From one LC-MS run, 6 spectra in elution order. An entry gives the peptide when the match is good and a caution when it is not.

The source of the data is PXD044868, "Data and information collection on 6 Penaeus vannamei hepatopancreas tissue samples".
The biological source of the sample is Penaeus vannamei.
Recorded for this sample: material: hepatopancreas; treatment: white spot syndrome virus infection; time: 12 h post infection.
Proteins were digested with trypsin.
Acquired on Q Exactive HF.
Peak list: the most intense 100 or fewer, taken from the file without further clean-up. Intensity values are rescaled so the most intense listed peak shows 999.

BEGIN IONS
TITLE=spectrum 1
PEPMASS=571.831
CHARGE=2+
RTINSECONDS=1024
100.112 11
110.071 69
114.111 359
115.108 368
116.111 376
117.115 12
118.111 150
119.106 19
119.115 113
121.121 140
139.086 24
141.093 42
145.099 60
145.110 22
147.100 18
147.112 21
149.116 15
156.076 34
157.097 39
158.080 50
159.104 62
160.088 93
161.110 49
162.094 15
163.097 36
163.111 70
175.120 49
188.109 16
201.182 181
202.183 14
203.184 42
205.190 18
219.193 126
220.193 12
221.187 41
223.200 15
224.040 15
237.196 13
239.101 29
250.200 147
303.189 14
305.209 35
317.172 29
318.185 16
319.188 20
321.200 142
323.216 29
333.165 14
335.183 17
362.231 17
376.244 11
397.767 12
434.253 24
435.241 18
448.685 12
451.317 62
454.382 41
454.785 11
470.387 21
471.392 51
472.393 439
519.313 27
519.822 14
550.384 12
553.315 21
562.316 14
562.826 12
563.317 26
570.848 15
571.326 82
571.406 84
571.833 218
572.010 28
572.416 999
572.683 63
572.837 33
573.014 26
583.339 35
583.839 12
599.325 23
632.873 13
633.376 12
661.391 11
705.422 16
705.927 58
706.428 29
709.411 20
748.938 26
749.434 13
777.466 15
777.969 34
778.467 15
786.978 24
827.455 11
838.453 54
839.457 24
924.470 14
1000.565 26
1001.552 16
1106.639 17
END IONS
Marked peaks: 175.120 (y1); 709.411 (y6); 434.253 (b1); 562.316 (b2); 661.391 (b3); 435.241 (b5^2); 562.826 (p-H2O^2); 563.317 (p-NH3^2); 571.833 (p^2); 110.071 (Imm-H); 114.111 (reporter); 115.108 (reporter); 116.111 (reporter); 117.115 (reporter); 118.111 (reporter); 119.106 (reporter); 119.115 (reporter); 121.121 (reporter)
Leading candidate: [iTRAQ8plex]-EQVAHVR 50% / something unlisted 50%

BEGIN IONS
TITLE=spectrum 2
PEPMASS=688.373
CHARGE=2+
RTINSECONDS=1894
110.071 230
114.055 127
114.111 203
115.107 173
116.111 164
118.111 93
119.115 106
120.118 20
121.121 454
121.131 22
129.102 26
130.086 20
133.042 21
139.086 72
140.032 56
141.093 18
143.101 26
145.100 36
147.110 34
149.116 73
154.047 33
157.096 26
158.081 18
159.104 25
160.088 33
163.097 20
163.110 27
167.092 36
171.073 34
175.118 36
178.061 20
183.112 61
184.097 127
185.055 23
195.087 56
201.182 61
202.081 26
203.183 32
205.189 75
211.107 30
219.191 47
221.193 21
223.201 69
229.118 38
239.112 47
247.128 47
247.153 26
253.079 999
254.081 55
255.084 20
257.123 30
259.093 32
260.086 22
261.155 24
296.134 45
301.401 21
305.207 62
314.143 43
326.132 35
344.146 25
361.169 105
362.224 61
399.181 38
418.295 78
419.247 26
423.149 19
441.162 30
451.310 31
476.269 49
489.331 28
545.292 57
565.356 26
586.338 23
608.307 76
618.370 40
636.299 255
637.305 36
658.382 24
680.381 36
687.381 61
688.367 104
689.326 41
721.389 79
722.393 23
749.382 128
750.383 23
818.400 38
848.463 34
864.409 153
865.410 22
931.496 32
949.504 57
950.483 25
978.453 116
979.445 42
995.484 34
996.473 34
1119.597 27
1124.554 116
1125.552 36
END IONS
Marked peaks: 257.123 (y2); 314.143 (y3); 418.295 (b1); 489.331 (b2); 618.370 (b3); 848.463 (b5); 949.504 (b6); 1119.597 (b8); 239.112 (y2-H2O); 296.134 (y3-H2O); 931.496 (b6-H2O); 688.367 (p^2); 110.071 (Imm-H); 114.111 (reporter); 115.107 (reporter); 116.111 (reporter); 118.111 (reporter); 119.115 (reporter); 120.118 (reporter); 121.121 (reporter)
Leading candidate: [iTRAQ8plex]-IAETETIGHT 90%
Modified residues: an iTRAQ 8-plex tag on the N-terminus
Elemental formula: C52[13C]7H98N15[15N]O21
Theoretical neutral mass: 1374.7298 Da

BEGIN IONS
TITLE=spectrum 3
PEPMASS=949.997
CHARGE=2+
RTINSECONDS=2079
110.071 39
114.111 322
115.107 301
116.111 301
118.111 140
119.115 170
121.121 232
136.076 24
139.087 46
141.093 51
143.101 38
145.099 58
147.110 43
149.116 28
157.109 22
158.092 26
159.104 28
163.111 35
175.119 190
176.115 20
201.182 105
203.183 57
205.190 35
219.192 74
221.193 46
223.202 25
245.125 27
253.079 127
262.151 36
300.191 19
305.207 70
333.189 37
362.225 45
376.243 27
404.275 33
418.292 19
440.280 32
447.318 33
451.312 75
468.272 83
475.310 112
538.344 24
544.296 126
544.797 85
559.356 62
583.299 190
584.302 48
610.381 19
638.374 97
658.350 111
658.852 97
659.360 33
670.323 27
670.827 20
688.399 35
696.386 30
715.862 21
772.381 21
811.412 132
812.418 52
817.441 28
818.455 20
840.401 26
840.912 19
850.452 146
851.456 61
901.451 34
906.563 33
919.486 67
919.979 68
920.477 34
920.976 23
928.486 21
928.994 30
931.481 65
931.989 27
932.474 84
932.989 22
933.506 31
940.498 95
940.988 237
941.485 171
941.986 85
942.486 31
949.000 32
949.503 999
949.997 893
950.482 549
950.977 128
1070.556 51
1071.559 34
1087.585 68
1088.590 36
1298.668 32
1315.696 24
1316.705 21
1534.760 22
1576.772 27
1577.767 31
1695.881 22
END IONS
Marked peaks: 175.119 (y1); 262.151 (y2); 333.189 (y3); 559.356 (y5); 688.399 (y6); 817.441 (y7); 1087.585 (y9); 544.296 (y9^2); 1315.696 (y11); 658.350 (y11^2); 715.862 (y12^2); 468.272 (b1); 583.299 (b2); 696.386 (b3); 811.412 (b4); 670.323 (b8^2); 157.109 (y1-H2O); 158.092 (y1-NH3); 245.125 (y2-NH3); 1070.556 (y9-NH3); 1298.668 (y11-NH3); 440.280 (a1); 940.498 (p-H2O^2); 940.988 (p-NH3^2); 949.503 (p^2); 136.076 (Imm-Y); 114.111 (reporter); 115.107 (reporter); 116.111 (reporter); 118.111 (reporter); 119.115 (reporter); 121.121 (reporter); 544.797 (y9^2 iso1); 584.302 (b2 iso1); 658.852 (y11^2 iso1); 670.827 (b8^2 iso1); 812.418 (b4 iso1); 941.485 (p-NH3^2 iso1); 941.986 (p-NH3^2 iso2); 942.486 (p-NH3^2 iso3); 949.997 (p^2 iso1); 1071.559 (y9-NH3 iso1); 1088.590 (y9 iso1); 1316.705 (y11 iso1)
Leading candidate: [iTRAQ8plex]-YDIDNREELLASR picked at isotope +1 99%
Modified residues: an iTRAQ 8-plex tag on the N-terminus
Elemental formula: C74[13C]7H132N23[15N]O28
Theoretical neutral mass: 1896.9848 Da

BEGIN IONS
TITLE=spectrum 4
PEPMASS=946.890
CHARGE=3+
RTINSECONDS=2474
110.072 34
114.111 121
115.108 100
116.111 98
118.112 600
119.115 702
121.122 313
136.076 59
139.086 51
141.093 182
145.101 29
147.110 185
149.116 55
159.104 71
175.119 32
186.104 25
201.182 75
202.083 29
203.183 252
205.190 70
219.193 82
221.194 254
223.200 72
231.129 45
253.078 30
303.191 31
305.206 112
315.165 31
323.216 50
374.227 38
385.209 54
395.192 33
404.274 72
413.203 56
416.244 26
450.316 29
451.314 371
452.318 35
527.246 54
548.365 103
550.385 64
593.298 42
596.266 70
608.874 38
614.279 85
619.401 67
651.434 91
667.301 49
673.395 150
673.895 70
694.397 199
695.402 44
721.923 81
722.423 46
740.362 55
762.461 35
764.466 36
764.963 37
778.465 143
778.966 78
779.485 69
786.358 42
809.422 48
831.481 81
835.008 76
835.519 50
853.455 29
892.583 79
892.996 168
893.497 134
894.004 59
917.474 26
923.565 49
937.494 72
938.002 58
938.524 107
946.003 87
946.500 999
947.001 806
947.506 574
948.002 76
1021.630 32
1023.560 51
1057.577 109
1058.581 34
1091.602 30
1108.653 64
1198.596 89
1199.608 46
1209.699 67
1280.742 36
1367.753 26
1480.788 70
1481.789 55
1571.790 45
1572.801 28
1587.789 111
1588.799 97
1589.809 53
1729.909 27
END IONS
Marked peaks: 451.314 (y1); 548.365 (y2); 619.401 (y3); 831.481 (y5); 416.244 (y5^2); 1057.577 (y7); 923.565 (b3); 608.874 (b6^2); 673.395 (b7^2); 721.923 (b8^2); 778.465 (b9^2); 835.008 (b10^2); 114.111 (reporter); 115.108 (reporter); 116.111 (reporter); 118.112 (reporter); 119.115 (reporter); 121.122 (reporter); 452.318 (y1 iso1); 673.895 (b7^2 iso1); 722.423 (b8^2 iso1); 778.966 (b9^2 iso1); 1058.581 (y7 iso1)
Leading candidate: [iTRAQ8plex]-GEK[iTRAQ8plex]PPVEPIILPEPDAPK[iTRAQ8plex] 99%
Modified residues: an iTRAQ 8-plex tag on the N-terminus, an iTRAQ 8-plex tag on K3 and an iTRAQ 8-plex tag on K18
Elemental formula: C110[13C]21H216N29[15N]3O36
Theoretical neutral mass: 2837.6671 Da

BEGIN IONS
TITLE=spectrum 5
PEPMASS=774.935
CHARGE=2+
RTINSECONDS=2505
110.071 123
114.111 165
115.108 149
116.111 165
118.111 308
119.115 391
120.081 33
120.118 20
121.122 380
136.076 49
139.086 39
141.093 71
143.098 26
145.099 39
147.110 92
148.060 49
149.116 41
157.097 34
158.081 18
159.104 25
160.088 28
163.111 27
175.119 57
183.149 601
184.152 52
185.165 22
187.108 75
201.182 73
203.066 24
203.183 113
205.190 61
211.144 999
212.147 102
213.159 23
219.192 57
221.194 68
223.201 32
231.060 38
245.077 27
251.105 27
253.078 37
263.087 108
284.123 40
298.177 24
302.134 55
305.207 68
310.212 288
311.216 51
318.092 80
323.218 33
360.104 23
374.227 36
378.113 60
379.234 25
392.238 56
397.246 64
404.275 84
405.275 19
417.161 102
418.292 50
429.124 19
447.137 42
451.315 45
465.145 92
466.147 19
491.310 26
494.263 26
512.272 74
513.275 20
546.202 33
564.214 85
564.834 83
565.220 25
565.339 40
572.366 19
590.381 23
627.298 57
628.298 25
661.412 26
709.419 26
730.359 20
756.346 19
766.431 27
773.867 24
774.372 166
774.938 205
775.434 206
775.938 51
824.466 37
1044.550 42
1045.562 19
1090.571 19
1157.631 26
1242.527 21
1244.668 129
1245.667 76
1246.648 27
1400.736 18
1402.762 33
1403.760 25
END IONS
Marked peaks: 251.105 (y2); 494.263 (y9^2); 1044.550 (y10); 1157.631 (y11); 392.238 (b1); 661.412 (b4); 564.834 (b8^2); 766.431 (p-NH3^2); 774.938 (p^2); 114.111 (reporter); 115.108 (reporter); 116.111 (reporter); 118.111 (reporter); 119.115 (reporter); 120.118 (reporter); 121.122 (reporter); 565.339 (b8^2 iso1); 775.434 (p^2 iso1); 775.938 (p^2 iso2); 1045.562 (y10 iso1)
Leading candidate: [iTRAQ8plex]-SIGVVRPDGITM 80% / something unlisted 20%

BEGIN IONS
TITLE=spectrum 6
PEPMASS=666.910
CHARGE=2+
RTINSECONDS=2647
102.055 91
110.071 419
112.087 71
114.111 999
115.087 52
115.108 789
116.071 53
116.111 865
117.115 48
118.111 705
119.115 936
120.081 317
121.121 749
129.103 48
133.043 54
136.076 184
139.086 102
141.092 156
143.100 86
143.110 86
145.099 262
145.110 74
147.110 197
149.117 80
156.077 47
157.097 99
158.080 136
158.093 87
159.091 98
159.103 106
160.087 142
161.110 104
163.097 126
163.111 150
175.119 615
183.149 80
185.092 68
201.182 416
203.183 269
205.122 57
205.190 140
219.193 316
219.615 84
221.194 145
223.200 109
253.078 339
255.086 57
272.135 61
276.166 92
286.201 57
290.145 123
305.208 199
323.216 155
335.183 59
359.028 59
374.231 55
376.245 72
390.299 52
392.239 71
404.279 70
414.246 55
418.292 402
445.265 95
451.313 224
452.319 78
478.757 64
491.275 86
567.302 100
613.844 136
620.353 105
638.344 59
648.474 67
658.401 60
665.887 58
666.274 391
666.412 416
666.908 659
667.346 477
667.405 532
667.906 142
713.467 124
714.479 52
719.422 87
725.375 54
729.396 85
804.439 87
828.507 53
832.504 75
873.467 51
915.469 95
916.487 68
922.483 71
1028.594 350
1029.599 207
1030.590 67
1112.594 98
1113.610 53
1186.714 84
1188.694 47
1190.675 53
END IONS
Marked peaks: 175.119 (y1); 713.467 (y6); 828.507 (y7); 392.239 (b1); 620.353 (b3); 719.422 (b4); 832.504 (b5); 158.093 (y1-NH3); 272.135 (y2-NH3); 658.401 (p-NH3^2); 666.908 (p^2); 112.087 (Imm-R-NH3); 114.111 (reporter); 115.108 (reporter); 116.111 (reporter); 117.115 (reporter); 118.111 (reporter); 119.115 (reporter); 121.121 (reporter); 667.405 (p^2 iso1); 667.906 (p^2 iso2)
Leading candidate: [iTRAQ8plex]-SLDVILVNR 90%
Modified residues: an iTRAQ 8-plex tag on the N-terminus
Elemental formula: C52[13C]7H105N16[15N]O17
Theoretical neutral mass: 1331.8080 Da